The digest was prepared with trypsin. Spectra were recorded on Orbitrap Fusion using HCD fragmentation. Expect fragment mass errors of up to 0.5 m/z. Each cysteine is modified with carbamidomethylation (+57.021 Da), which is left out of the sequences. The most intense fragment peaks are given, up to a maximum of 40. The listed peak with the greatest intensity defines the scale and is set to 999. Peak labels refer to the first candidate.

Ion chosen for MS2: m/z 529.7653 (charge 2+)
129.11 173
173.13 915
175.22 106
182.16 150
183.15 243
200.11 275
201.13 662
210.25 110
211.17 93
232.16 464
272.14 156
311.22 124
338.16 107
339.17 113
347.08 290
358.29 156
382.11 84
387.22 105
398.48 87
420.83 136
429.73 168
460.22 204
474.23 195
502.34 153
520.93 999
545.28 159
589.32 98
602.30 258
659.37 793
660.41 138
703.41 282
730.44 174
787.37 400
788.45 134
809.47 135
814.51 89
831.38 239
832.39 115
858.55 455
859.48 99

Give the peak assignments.
175.22 [y(1) +R] | 387.22 [y(3) +PD] | 474.23 [y(4) +S] | 545.28 [y(5) +A] | 602.30 [y(6) +G] | 659.37 [y(7) +G] | 730.44 [y(8) +A] | 787.37 [y(9) +G] | 858.55 [y(10) +A] | 429.73 [y(10) 2+] | 201.13 [b(2) +SL] | 272.14 [b(3) +A] | 183.15 [b(2)-H2O] | 311.22 [b(4)-H2O] | 173.13 [a(2)] | 520.93 [prec-H2O 2+] | 660.41 [y(7) isotope] | 788.45 [y(9) isotope] | 859.48 [y(10) isotope]

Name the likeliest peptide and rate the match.
SLAGAGGASPDR
Posterior probability: 99%

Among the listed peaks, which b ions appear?
b2 and b3.

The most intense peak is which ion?
m/z 520.93 represents prec-H2O 2+, namely the whole peptide after loss of water.

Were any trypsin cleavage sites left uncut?
The peptide contains none.

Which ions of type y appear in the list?
y1, y3, y4, y5, y6, y7, y8, y9 and y10.